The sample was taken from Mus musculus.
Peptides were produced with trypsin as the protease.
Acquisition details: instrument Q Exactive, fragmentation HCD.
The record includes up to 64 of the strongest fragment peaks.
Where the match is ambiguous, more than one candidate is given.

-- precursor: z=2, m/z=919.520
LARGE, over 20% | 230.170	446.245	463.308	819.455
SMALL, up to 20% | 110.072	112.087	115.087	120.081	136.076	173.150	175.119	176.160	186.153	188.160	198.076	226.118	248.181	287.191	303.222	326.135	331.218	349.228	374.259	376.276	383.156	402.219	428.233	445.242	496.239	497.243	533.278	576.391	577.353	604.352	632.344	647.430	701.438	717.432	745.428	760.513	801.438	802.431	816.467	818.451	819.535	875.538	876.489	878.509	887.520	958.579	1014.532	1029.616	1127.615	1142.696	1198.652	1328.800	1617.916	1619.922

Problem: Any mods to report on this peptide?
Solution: Yes, the peptide is modified: a TMT 6/10/11-plex tag on the N-terminus, deamidation on N2, oxidation on M7 and a TMT 6/10/11-plex tag on K13.

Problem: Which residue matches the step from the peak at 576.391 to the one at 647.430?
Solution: The observed gap, 71.039, agrees with the residue mass of alanine (A), 71.037.

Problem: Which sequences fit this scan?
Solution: (tmt)-TN(deam)SVIAM(ox)DLAISK(tmt) (secure, 99%)

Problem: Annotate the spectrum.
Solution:
376.28: y1
463.31: y2
576.39: y3
647.43: y4
760.51: y5
875.54: y6
331.22: b1
446.25: b2
533.28: b3
632.34: b4
745.43: b5
816.47: b6
958.58: y7-CH4SO
1029.62: y8-CH4SO
1142.70: y9-CH4SO
1328.80: y11-CH4SO
428.23: b2-H2O
1014.53: b8-CH4SO
1127.62: b9-CH4SO
1198.65: b10-CH4SO
303.22: a1
604.35: a4
717.43: a5
887.52: p-CH4SO++
230.17: whole tag

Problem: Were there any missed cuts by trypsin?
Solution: No site was missed.

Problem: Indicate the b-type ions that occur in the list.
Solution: b1, b2, b3, b4, b5 and b6.

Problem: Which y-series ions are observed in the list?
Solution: y1, y2, y3, y4, y5 and y6.